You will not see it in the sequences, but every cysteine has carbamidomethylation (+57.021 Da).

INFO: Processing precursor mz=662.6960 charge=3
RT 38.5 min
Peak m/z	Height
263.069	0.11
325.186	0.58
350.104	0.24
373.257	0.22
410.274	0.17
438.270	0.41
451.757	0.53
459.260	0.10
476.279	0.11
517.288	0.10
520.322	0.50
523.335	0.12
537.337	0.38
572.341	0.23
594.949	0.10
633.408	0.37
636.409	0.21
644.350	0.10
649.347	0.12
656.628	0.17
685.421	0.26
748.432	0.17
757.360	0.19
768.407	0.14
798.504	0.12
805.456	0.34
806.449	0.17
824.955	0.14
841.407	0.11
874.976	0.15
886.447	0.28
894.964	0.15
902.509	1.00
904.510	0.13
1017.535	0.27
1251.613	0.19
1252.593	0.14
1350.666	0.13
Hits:
1. VVPNLLVSM[Oxidation]DPGDLFVVR	0.99
Elemental formula: C90H148N22O26S | Protein's organism: Myxococcus xanthus | Neutral mass: 1985.066 Da | Residues whose order the peaks leave open: V1-L6, S8-M9, V16-R18
Annotated peaks:
M[Oxidation]D internal: 263.069
PNL internal: 325.186
SM[Oxidation]D internal: 350.104
y3: 373.257
PNLL internal: 438.270
y8++: 451.757
y4: 520.322
PNLLV internal: 537.337
y5: 633.408
b6: 636.409
y6: 748.432
y7: 805.456
y8: 902.509
y9: 1017.535
y11: 1251.613
y12: 1350.666

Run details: Derived from Myxococcus xanthus. Sample conditions: material: cells; treatment: biotin 100 µM and cephalexin 35 µg/ml; time: 4 h; medium: 1% CTT liquid medium; extract: streptavidin enrichment of biotinylated proteins, on-bead tryptic digest. Protease used: trypsin. Acquisition details: instrument Orbitrap Exploris 480, fragmentation HCD.